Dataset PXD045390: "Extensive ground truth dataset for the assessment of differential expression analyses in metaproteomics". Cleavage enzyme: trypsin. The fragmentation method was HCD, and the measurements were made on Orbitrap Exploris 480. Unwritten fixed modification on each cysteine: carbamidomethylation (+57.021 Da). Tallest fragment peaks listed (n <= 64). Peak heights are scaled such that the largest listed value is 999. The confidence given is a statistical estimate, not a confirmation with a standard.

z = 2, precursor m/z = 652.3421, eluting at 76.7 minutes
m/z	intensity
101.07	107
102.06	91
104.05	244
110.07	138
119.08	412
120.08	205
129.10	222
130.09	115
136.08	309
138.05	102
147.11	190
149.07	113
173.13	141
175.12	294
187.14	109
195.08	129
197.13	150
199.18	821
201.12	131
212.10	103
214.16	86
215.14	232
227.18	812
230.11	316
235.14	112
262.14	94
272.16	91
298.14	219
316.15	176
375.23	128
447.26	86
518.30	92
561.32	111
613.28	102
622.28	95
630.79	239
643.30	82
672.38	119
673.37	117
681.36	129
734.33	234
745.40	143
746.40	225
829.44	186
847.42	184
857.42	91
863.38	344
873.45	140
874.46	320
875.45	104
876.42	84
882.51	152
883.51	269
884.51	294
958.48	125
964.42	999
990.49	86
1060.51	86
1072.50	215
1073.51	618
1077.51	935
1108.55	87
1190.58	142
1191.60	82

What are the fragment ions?
175.12 y(1) +R, 375.23 y(3) +SL, 734.33 y(6) +DED, 863.38 y(7) +E, 964.42 y(8) +T, 1077.51 y(9) +I, 1190.58 y(10) +L, 227.18 b(2) +IL, 199.18 a(2), 298.14 DSL-18 internal, 316.15 DSL internal, 102.06 Imm-E

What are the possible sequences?
ILITEDEDSLR 0.99

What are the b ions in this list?
b2.